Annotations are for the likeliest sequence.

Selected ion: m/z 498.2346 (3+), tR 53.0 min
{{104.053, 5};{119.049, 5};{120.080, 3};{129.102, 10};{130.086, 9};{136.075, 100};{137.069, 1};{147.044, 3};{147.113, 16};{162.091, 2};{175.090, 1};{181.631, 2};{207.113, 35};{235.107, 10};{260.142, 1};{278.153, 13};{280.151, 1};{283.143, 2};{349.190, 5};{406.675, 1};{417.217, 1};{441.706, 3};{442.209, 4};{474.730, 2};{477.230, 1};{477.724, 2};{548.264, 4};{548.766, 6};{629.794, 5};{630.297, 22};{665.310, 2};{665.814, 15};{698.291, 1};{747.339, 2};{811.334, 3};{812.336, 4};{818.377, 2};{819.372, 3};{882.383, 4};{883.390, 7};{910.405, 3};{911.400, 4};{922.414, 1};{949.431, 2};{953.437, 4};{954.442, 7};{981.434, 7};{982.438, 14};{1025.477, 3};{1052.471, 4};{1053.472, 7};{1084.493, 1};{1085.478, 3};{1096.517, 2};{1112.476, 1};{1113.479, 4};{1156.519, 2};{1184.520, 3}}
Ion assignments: 147.113 y1; 278.153 y2; 349.190 y3; 417.217 y7(2+); 474.730 y8(2+); 548.264 y9(2+); 629.794 y10(2+); 665.310 y11(2+); 235.107 b2; 129.102 y1-18; 130.086 y1-17; 260.142 y2-18; 207.113 a2; 104.053 imm M; 120.080 imm F; 136.075 imm Y
Leading candidate: YAYFDRDNVAMK
Certainty: 99%
Modifications: none; Theoretical neutral mass: 1491.6816 Da; Error: +0.2 ppm; Explained intensity: 56%; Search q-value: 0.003; Precursor neutral mass: 1491.682 Da

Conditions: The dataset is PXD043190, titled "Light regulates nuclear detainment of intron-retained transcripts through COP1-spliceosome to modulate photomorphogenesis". Source species: Arabidopsis thaliana. Recorded for this sample: genotype: DCS1 overexpression (YFP tag); treatment: immunoprecipitation bait DCS1 (YFP tag). Digestion enzyme: trypsin. The peptide ions were fragmented by HCD; the mass spectrometer was Orbitrap Fusion.